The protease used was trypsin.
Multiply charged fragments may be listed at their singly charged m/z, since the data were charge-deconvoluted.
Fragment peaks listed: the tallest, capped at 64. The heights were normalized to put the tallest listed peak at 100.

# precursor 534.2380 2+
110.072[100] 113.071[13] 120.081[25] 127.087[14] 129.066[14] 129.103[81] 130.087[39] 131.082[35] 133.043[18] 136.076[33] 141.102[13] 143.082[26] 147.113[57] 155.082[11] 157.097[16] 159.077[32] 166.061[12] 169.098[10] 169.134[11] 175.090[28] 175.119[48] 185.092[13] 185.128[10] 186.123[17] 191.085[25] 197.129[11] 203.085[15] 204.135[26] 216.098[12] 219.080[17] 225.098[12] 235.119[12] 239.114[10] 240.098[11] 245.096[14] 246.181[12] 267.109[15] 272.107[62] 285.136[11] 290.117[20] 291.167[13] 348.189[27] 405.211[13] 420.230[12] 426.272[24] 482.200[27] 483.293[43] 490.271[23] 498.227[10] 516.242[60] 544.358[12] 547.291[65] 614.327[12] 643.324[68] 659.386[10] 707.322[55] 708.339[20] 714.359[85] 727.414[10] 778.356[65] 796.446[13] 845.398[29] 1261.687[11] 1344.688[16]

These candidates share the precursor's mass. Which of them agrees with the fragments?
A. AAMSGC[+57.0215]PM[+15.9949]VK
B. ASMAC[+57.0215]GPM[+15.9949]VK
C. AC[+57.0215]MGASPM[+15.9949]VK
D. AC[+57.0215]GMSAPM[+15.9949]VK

ASMAC[+57.0215]GPM[+15.9949]VK, listed as B. In terms of matched b and y ions, the counts are 5 for A, 8 for B, 3 for C and 3 for D.

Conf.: confident, 99%
Fragment annotation:
| m/z | ion |
|---|---|
| 129.10 | y1-H2O+ |
| 130.09 | y1-NH3+ |
| 131.08 | a2+ |
| 133.04 | Imm-C(cam) |
| 147.11 | y1+ |
| 159.08 | b2+ |
| 246.18 | y2+ |
| 272.11 | b3-H2O+ |
| 290.12 | b3+ |
| 426.27 | y4-CH4SO+ |
| 483.29 | y5-CH4SO+ |
| 490.27 | y4+ |
| 547.29 | y5+ |
| 643.32 | y6-CH4SO+ |
| 707.32 | y6+ |
| 714.36 | y7-CH4SO+ |
| 778.36 | y7+ |
| 845.40 | y8-CH4SO+ |